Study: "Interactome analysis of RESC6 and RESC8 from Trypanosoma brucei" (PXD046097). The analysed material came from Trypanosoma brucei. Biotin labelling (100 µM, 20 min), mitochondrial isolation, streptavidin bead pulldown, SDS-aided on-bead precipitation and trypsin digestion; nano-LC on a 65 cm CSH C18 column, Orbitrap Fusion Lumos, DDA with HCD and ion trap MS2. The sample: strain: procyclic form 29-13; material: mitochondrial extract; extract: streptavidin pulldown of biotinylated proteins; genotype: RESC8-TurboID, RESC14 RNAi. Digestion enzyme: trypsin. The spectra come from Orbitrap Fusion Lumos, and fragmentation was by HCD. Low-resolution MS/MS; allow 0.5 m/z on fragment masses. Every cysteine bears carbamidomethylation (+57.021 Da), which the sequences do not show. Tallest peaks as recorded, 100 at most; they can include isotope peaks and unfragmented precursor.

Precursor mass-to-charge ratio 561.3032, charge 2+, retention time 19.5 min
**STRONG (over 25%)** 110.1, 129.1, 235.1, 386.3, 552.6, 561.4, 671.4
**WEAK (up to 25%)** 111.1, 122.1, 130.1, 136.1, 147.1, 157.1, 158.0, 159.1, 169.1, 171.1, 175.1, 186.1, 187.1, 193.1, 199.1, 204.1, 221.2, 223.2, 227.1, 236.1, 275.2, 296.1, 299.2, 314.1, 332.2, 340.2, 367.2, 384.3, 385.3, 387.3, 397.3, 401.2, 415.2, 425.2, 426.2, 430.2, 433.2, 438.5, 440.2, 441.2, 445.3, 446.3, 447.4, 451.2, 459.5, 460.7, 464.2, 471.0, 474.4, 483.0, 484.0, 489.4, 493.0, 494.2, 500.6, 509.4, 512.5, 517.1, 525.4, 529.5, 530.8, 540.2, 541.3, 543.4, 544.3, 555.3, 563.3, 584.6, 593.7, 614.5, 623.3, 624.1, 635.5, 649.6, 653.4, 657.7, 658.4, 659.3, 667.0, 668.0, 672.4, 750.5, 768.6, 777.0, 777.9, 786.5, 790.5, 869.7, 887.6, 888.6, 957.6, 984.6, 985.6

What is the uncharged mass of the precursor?
Subtract 1.00728 from the m/z and multiply the result by 2: 1120.592 Da.

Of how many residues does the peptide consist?
Peptide length = 10 residues.

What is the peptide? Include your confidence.
#1 HPTDPELGKK | 0.98

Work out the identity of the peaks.
y1-H2O 129.1, y1 147.1, b2 235.1, y2 275.2, y3-H2O 314.1, y3 332.2, b4-H2O 433.2, y4 445.3, y4 13C 446.3, b4 451.2, y9++ 493.0, prec-H2O++ 552.6, y6-H2O 653.4, b6-H2O 659.3, y6 671.4, y6 13C 672.4, y7 786.5, b7 790.5, y8 887.6, y8 13C 888.6, y9 984.6, y9 13C 985.6

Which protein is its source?
Calpain-like cysteine peptidase, putative cysteine peptidase, Clan CA, family C2, putative (TB927.1.2100, Q4GZ11), residues 723 to 732.

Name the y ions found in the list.
y1, y2, y3, y4, y6, y7, y8 and y9.

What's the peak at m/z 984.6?
The ion observed at m/z 984.6 is y9. It represents the last 9 residues (PTDPELGKK), charge 1+.